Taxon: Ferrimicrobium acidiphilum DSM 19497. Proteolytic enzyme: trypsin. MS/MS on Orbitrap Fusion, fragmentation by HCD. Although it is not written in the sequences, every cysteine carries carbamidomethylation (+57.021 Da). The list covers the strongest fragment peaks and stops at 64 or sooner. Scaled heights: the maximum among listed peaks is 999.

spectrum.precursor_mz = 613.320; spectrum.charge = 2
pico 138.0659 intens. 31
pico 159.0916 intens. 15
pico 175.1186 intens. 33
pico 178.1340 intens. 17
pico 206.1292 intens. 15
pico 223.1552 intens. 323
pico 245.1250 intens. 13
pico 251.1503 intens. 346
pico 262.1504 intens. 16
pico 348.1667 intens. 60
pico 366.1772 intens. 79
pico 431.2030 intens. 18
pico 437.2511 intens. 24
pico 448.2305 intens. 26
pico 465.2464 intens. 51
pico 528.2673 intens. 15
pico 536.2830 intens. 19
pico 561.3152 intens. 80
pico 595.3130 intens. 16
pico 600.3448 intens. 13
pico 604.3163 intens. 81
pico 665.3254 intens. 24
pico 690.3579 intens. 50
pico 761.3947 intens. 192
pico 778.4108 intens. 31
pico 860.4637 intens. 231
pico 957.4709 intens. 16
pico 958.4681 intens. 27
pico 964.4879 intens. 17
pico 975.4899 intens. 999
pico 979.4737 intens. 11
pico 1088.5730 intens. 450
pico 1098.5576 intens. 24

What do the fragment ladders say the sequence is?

The precursor sits at m/z 613.320 with charge 2+, so the neutral mass is 1224.625 Da.

The y series goes from the C-terminus, and its starting value is water plus a proton (19.018):
y1 175.1186: +156.1008 = R
y2 262.1504: +87.0318 = S
y3 448.2305: +186.0801 = W
y4 561.3152: +113.0847 = L/I
y5 690.3579: +129.0427 = E
y6 761.3947: +71.0368 = A
y7 860.4637: +99.0690 = V
y8 975.4899: +115.0262 = D
y9 1088.5730: +113.0831 = L/I
From the final y ion to the whole peptide (MH+): 137.06 = H

The b series goes from the N-terminus, and its starting value is a proton (1.007):
b2 251.1503: +250.1430 = maybe H + L/I; order not shown
b3 366.1772: +115.0269 = D
b4 465.2464: +99.0692 = V
b5 536.2830: +71.0366 = A
b6 665.3254: +129.0424 = E
b7 778.4108: +113.0854 = L/I
b8 964.4879: +186.0771 = W
Final b -> MH+ less water: 243.13 = maybe D + K, or R + S; order not shown

The spectrum is assigned to HLDVAELWSR, calculated mass 1224.625 Da. These steps cannot tell L from I.

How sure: confident, 99%
Interpreted peaks: 175.1186: y1, 262.1504: y2, 448.2305: y3, 561.3152: y4, 690.3579: y5, 761.3947: y6, 860.4637: y7, 975.4899: y8, 1088.5730: y9, 251.1503: b2, 366.1772: b3, 465.2464: b4, 536.2830: b5, 665.3254: b6, 778.4108: b7, 964.4879: b8, 245.1250: y2-NH3, 431.2030: y3-NH3, 957.4709: y8-H2O, 958.4681: y8-NH3, 348.1667: b3-H2O, 223.1552: a2, 437.2511: a4, 604.3163: prec-H2O++, 159.0916: immonium W